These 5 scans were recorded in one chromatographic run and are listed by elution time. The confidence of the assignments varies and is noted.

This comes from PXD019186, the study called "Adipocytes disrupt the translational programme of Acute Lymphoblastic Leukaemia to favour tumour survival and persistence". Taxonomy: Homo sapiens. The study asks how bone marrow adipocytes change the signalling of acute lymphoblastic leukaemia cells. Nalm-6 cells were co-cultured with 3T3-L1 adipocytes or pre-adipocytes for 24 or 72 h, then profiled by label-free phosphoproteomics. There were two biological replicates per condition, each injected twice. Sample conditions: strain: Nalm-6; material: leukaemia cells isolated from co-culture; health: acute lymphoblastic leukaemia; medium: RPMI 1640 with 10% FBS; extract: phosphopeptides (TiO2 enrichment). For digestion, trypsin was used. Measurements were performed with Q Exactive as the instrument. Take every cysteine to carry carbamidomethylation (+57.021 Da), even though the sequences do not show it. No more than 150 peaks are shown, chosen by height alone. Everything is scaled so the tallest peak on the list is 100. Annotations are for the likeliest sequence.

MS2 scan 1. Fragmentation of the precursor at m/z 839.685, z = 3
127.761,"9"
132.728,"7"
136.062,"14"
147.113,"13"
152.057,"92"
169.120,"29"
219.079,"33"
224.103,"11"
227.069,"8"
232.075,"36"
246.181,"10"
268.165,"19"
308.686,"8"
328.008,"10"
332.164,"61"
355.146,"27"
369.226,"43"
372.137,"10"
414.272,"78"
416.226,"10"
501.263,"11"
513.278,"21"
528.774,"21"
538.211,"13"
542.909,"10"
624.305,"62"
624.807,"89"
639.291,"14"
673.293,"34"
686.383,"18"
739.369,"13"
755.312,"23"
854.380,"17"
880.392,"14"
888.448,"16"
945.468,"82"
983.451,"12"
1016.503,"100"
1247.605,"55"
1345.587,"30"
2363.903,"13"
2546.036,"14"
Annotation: 147.113 y1, 246.181 y2, 414.272 y4, 686.383 y7, 888.448 y9, 945.468 y10, 1016.503 y11, 232.075 b2, 372.137 b4-H3PO4, 755.312 b8-H3PO4, 854.380 b9-H3PO4, 268.165 internal-PVA
Call: ACAS(+79.97)PSAQVEGS(+79.97)PVAGSDGSQPAVK
Confidence in the match: likely, 75%
Also possible: ACASPS(+79.97)AQVEGS(+79.97)PVAGSDGSQPAVK - long shot, 15%
Same sequence; the site is what is uncertain.

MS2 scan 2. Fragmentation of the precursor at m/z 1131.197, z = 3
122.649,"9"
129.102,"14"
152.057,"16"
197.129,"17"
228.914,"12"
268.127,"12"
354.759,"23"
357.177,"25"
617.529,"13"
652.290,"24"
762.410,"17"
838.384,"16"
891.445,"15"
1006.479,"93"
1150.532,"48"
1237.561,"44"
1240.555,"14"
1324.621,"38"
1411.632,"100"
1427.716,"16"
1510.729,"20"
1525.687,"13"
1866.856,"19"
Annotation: 652.290 y5, 838.384 y7, 1006.479 y9, 1150.532 y11, 1237.561 y12, 1324.621 y13, 1411.632 y14, 1866.856 y19, 762.410 b8, 1525.687 b15, 1240.555 b12-H2O, 1427.716 b15-H3PO4, 197.129 internal-PV, 357.177 internal-APTS
Call: KLSTTGSSDSIT(+79.97)PVAPTSAVSSSGSPASVMTNMR
Confidence in the match: long shot, 20%
Also possible: KLSTTGSSDS(+79.97)ITPVAPTSAVSSSGSPASVMTNMR - long shot, 15%; KLS(+79.97)TTGSSDSITPVAPTSAVSSSGSPASVMTNMR - long shot, 15%; KLSTTGS(+79.97)SDSITPVAPTSAVSSSGSPASVMTNMR - long shot, 10%
Same sequence; the site is what is uncertain.

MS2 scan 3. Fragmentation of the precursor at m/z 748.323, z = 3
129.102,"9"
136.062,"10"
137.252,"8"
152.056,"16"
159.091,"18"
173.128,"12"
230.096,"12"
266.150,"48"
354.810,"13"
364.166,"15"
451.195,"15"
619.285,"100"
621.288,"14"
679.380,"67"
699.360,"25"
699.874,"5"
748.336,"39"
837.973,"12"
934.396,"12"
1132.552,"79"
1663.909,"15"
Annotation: 364.166 y3, 451.195 y4, 619.285 y6, 934.396 y8, 129.102 y1-H2O, 679.380 b7-H3PO4, 173.128 a2, 159.091 W immonium
Call: SLAS(+79.97)PLQPCSSTWEPASCGK
Confidence in the match: toss-up, 60%
Also possible: S(+79.97)LASPLQPCSSTWEPASCGK - long shot, 20%
Same sequence; the site is what is uncertain.

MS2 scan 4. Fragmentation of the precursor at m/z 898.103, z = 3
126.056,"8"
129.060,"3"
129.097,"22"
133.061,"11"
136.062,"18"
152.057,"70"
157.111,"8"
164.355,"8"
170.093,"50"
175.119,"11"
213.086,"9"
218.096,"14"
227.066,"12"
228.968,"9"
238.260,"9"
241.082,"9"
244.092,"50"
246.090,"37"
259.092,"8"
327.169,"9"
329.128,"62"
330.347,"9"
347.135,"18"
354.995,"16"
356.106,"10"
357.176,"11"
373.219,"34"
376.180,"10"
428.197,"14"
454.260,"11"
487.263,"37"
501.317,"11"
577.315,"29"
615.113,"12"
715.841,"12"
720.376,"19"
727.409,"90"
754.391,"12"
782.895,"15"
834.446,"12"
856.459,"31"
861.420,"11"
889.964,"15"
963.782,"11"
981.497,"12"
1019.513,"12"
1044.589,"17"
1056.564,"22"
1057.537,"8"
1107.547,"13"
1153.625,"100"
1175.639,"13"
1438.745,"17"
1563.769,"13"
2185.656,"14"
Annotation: 175.119 y1, 373.219 y3, 501.317 y4, 727.409 y6, 856.459 y7, 1056.564 y9, 1153.625 y10, 577.315 y10++, 1438.745 y13, 246.090 b2, 347.135 b3, 754.391 y14-H3PO4++, 782.895 y15-H3PO4++, 889.964 y17-H3PO4++, 329.128 b3-H2O, 428.197 b4-H2O, 218.096 a2, 357.176 internal-VEQ
Call: NMTVEQLLTGS(+79.97)PTSPTVEPEKPTR
Confidence in the match: very likely, 90%
Also possible: NMTVEQLLTGSPTS(+79.97)PTVEPEKPTR - long shot, 5%
Same sequence; the site is what is uncertain.

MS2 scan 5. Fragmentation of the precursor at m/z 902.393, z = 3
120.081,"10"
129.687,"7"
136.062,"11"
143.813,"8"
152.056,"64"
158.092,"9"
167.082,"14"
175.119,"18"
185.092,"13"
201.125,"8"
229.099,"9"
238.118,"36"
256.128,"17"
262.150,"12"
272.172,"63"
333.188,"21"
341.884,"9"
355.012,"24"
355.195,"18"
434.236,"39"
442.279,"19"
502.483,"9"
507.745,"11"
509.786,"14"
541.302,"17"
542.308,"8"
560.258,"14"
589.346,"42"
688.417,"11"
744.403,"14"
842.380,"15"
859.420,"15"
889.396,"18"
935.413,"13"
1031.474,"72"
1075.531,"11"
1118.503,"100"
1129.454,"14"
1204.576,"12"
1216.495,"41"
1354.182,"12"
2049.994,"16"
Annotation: 175.119 y1, 262.150 y2, 333.188 y3, 434.236 y4, 842.380 y7, 1129.454 y10, 1216.495 y11, 935.413 y18++, 201.125 b2, 560.258 b5, 158.092 y1-NH3, 744.403 y7-H3PO4, 859.420 y8-H3PO4, 1031.474 y10-H3PO4, 1118.503 y11-H3PO4, 889.396 b8-H2O, 167.082 internal-PS-H2O, 185.092 internal-PS, 229.099 internal-PM, 238.118 internal-PSA-H2O, 256.128 internal-PSA, 120.081 F immonium
Call: VTTEEFEAPMPSAVSGDDS(+79.97)QLTASR
Confidence in the match: very likely, 90%